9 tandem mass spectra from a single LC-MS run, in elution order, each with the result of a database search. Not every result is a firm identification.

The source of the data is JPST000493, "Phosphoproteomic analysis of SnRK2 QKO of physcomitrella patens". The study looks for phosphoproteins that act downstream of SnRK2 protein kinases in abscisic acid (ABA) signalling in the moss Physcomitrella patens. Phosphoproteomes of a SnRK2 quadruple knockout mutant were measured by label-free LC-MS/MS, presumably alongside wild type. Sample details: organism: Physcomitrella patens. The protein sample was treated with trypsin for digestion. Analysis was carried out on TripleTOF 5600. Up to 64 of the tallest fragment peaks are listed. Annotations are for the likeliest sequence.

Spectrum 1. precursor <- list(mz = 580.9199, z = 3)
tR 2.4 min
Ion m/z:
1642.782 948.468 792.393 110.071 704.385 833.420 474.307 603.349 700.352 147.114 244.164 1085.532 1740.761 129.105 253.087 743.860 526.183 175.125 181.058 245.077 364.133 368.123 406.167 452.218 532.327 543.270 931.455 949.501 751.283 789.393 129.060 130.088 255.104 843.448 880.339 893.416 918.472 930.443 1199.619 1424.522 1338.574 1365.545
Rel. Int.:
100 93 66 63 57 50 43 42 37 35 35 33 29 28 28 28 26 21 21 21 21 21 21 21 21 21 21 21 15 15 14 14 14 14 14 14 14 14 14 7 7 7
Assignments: 474.31: y4, 603.35: y5, 948.47: y8, 1085.53: y9, 543.27: y9^2+, 700.35: y12^2+, 743.86: y13^2+, 930.44: y8-H2O, 931.46: y8-NH3, 1740.76: precursor, 110.07: imm H
Rank 1: S(ph)SSSNLHDETESLVR
Certainty: 55%
Runners-up: SS(ph)SSNLHDETESLVR [35%]; SSS(ph)SNLHDETESLVR [5%]
The peaks do not settle the modification site.

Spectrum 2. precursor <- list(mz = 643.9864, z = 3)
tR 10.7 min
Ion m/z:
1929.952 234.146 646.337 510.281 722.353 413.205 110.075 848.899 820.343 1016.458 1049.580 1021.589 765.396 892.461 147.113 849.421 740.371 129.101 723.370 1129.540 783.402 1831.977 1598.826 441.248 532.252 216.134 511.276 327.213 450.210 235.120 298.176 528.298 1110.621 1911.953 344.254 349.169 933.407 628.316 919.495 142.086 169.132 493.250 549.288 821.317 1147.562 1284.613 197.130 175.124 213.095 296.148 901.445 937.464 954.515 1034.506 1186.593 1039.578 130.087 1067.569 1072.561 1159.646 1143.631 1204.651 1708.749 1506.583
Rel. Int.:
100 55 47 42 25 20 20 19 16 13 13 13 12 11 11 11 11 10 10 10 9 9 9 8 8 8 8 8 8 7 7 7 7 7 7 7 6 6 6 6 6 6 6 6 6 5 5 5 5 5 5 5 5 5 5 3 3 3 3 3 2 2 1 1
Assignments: 147.11: y1, 234.15: y2, 349.17: y3, 549.29: y5, 646.34: y6, 783.40: y7, 1110.62: y10, 327.21: b3, 820.34: b7, 933.41: b8, 1147.56: b10, 1284.61: b11, 848.90: b15^2+, 129.10: y1-H2O, 130.09: y1-NH3, 216.13: y2-H2O, 532.25: y5-NH3, 765.40: y7-H2O, 510.28: b5-H3PO4, 722.35: b7-H3PO4, 1016.46: b9-H2O, 1049.58: b10-H3PO4, 1129.54: b10-H2O, 1598.83: b15-H3PO4, 1929.95: precursor, 169.13: int. PV-CO, 197.13: int. PV, 235.12: int. HP, 298.18: int. PVT, 413.21: int. PVTD
Rank 1: RGLNS(ph)PDLTIHPVTDSK
Certainty: 99%
Runners-up: n/a
Intensity explained: 70%
Bond coverage: 9 of 16
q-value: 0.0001

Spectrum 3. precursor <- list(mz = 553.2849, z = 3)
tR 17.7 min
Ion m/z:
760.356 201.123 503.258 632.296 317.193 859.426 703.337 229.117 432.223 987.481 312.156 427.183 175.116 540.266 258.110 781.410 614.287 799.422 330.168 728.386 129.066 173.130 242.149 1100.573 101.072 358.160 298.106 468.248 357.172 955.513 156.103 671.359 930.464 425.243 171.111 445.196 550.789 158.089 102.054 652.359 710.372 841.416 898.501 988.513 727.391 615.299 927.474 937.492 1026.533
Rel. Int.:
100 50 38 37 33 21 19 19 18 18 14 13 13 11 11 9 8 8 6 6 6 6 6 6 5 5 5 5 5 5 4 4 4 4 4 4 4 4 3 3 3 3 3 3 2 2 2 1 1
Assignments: 175.12: y1, 317.19: y3, 432.22: y4, 503.26: y5, 632.30: y6, 703.34: y7, 760.36: y8, 859.43: y9, 930.46: y10, 987.48: y11, 1100.57: y12, 550.79: y12^2+, 229.12: b2, 358.16: b3, 445.20: b4, 671.36: b6, 728.39: b7, 799.42: b8, 898.50: b9, 955.51: b10, 1026.53: b11, 614.29: y6-H2O, 841.42: y9-H2O, 427.18: b4-H2O, 540.27: b5-H2O, 710.37: b7-H2O, 781.41: b8-H2O, 937.49: b10-H2O, 201.12: a2, 330.17: a3, 101.07: int. GA-CO, 129.07: int. GA, 171.11: int. LG, 242.15: int. LGA, 258.11: int. GAE, 102.05: imm E
Rank 1: DIESILGAVGAEADAAR
Certainty: 99%
Runners-up: n/a
Intensity explained: 90%
Bond coverage: 14 of 16
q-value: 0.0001

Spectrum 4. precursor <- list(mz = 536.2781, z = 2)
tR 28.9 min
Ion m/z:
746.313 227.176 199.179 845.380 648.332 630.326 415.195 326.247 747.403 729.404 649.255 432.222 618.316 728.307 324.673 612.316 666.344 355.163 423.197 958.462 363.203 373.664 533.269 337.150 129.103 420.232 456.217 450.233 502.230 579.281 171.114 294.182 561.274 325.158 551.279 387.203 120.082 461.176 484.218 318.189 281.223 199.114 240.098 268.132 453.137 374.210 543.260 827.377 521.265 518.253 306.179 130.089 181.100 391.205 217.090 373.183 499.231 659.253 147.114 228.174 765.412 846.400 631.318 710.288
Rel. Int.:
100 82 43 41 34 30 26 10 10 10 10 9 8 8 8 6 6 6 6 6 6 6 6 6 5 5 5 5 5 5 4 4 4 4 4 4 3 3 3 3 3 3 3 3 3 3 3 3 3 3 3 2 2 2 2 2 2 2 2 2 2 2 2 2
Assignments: 147.11: y1, 294.18: y2, 461.18: y3, 649.26: y5, 746.31: y6, 373.66: y6^2+, 845.38: y7, 423.20: y7^2+, 958.46: y8, 227.18: b2, 326.25: b3, 129.10: y1-H2O, 130.09: y1-NH3, 363.20: y3-H3PO4, 450.23: y4-H3PO4, 551.28: y5-H3PO4, 648.33: y6-H3PO4, 728.31: y6-H2O, 324.67: y6-H3PO4^2+, 747.40: y7-H3PO4, 827.38: y7-H2O, 374.21: y7-H3PO4^2+, 199.18: a2, 453.14: int. PTSS(ph), 120.08: imm F
Rank 1: ILVPTSS(ph)FK
Certainty: 95%
Runners-up: n/a
Intensity explained: 67%
Bond coverage: 7 of 8
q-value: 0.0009

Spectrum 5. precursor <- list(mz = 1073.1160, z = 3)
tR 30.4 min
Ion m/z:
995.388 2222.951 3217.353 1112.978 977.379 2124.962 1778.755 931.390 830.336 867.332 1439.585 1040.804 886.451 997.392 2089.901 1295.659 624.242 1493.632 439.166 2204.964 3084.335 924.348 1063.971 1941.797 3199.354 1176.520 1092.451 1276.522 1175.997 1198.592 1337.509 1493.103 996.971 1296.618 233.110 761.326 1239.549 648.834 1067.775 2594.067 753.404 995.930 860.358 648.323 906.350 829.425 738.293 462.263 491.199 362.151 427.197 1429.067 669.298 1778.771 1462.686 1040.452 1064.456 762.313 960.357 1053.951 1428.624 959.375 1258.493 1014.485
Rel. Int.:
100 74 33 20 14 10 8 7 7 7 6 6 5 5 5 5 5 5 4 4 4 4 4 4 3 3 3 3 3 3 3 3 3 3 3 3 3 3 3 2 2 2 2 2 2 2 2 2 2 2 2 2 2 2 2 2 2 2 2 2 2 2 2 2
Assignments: 233.11: y2, 362.15: y3, 491.20: y4, 829.43: y7, 886.45: y8, 1198.59: y12, 1295.66: y13, 648.32: y13^2+, 1778.76: y18, 1941.80: y19, 2222.95: y22, 1176.00: y24^2+, 2594.07: y27, 439.17: b3, 624.24: b6, 738.29: b8, 867.33: b9, 924.35: b10, 995.39: b11, 1092.45: b12, 1276.52: b14, 1439.59: b15, 1493.10: b31^2+, 3084.34: b32, 2124.96: y22-H3PO4, 2204.96: y22-H2O, 906.35: b10-H2O, 931.39: b11-CH4SO, 977.38: b11-H2O, 1258.49: b14-H2O, 1040.45: precursor-H3PO4^3+
Rank 1: M(ox)YQGGAGGEGAPPSYGGSDS(ph)PPSGAGPKIEEVD
Certainty: 80%
Runners-up: M(ox)YQGGAGGEGAPPSYGGS(ph)DSPPSGAGPKIEEVD [15%]
The peaks do not settle the modification site.

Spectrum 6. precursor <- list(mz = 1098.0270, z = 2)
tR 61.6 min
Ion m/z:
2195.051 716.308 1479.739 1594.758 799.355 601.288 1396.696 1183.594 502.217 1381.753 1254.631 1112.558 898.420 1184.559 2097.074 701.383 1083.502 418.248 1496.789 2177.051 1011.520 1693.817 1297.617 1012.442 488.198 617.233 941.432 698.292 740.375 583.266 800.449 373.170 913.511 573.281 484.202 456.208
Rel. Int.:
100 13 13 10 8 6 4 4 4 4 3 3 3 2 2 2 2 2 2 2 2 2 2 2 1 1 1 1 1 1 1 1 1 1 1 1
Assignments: 799.36: y7, 898.42: y8, 1011.52: y9, 1112.56: y10, 1183.59: y11, 1254.63: y12, 1479.74: y14, 740.38: y14^2+, 1594.76: y15, 1693.82: y16, 502.22: b5, 601.29: b6, 716.31: b7, 941.43: b9, 1012.44: b10, 1083.50: b11, 1184.56: b12, 1297.62: b13, 1396.70: b14, 701.38: y7-H3PO4, 800.45: y8-H3PO4, 1381.75: y14-H3PO4, 1496.79: y15-H3PO4, 484.20: b5-H2O, 583.27: b6-H2O, 698.29: b7-H2O, 2195.05: precursor, 373.17: int. SDAV
Rank 1: VESDAVDPQAATLVSAES(ph)VVK
Certainty: 60%
Runners-up: VESDAVDPQAATLVS(ph)AESVVK [30%]
The peaks do not settle the modification site.

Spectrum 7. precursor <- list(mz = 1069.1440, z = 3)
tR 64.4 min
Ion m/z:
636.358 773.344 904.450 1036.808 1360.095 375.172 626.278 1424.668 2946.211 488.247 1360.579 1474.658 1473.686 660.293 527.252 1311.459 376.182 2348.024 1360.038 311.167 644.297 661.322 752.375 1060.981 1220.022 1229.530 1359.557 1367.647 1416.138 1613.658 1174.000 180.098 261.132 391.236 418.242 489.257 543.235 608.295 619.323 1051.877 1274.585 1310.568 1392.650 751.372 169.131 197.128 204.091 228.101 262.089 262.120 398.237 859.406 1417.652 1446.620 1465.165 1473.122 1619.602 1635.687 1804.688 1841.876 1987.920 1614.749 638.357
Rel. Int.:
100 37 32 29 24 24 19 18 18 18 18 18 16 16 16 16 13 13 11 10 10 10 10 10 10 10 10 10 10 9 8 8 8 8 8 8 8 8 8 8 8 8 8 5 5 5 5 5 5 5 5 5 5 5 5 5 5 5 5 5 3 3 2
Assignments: 636.36: y5, 751.37: y6, 1619.60: y14, 1174.00: y23^2+, 1359.56: y27^2+, 1416.14: y28^2+, 1473.12: y29^2+, 261.13: b2, 375.17: b3, 488.25: b4, 660.29: b6, 859.41: b8, 1473.69: b16, 619.32: y5-NH3, 1229.53: y24-NH3^2+, 1310.57: y27-H3PO4^2+, 197.13: b2-CH4SO, 311.17: b3-CH4SO, 527.25: b5-H2O, 1841.88: b20-H3PO4
Rank 1: IM(ox)NLGDAQGTSGVAAALEGS(ph)DDEGVDPHLNR
Certainty: 85%
Runners-up: n/a
Intensity explained: 38%
Bond coverage: 9 of 30
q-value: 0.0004

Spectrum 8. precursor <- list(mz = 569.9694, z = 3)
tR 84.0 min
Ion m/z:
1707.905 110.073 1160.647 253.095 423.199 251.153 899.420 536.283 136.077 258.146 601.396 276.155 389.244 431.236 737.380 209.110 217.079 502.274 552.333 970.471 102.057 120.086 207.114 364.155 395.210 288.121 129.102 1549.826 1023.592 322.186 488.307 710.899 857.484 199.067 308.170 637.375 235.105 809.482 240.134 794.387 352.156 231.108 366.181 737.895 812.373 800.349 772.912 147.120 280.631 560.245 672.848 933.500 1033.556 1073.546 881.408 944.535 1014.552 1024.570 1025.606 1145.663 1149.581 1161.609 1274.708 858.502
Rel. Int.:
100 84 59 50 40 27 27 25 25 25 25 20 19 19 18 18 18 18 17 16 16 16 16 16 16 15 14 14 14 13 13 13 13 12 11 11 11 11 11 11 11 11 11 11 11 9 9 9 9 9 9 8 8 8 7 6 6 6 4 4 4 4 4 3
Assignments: 276.16: y2, 389.24: y3, 488.31: y4, 601.40: y5, 809.48: y7, 1023.59: y9, 1160.65: y10, 637.38: y11^2+, 710.90: y12^2+, 1549.83: y13, 288.12: b3, 800.35: b7, 899.42: b8, 970.47: b9, 129.10: y1-H2O, 258.15: y2-H2O, 881.41: b8-H2O, 1707.91: precursor, 308.17: int. VAH, 322.19: int. AHI, 366.18: int. IHD, 423.20: int. HDVA, 102.06: imm E, 110.07: imm H
Rank 1: ASEFIHDVAHIVLEK
Certainty: 90%
Runners-up: n/a
Intensity explained: 53%
Bond coverage: 12 of 14
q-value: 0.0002

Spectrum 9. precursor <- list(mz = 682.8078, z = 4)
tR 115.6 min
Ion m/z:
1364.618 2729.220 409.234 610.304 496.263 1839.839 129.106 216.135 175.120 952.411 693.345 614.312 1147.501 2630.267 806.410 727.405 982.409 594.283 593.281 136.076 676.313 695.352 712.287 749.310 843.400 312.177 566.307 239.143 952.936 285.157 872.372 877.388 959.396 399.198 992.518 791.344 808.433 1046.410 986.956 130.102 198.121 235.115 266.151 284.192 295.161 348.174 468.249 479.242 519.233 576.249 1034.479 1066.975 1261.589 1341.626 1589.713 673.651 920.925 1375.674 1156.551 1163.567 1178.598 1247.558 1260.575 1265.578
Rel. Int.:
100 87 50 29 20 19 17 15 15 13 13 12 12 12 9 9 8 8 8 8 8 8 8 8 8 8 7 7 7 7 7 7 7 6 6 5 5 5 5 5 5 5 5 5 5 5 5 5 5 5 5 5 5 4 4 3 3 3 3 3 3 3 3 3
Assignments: 175.12: y1, 312.18: y2, 409.23: y3, 496.26: y4, 610.30: y5, 872.37: y7, 959.40: y8, 952.41: y16^2+, 216.14: b2, 712.29: b6, 479.24: y4-NH3, 593.28: y5-NH3, 693.35: y6-CH4SO, 198.12: b2-H2O, 285.16: b3-H3PO4, 614.31: b6-H3PO4, 727.41: b7-H3PO4, 1839.84: b16-NH3, 566.31: int. PTRPN, 136.08: imm Y
Rank 1: SKS(ph)TLDLPTRPNEYSSDM(ox)NSPHR
Certainty: 70%
Runners-up: S(ph)KSTLDLPTRPNEYSSDM(ox)NSPHR [15%]; SKST(ph)LDLPTRPNEYSSDM(ox)NSPHR [15%]
The peaks do not settle the modification site.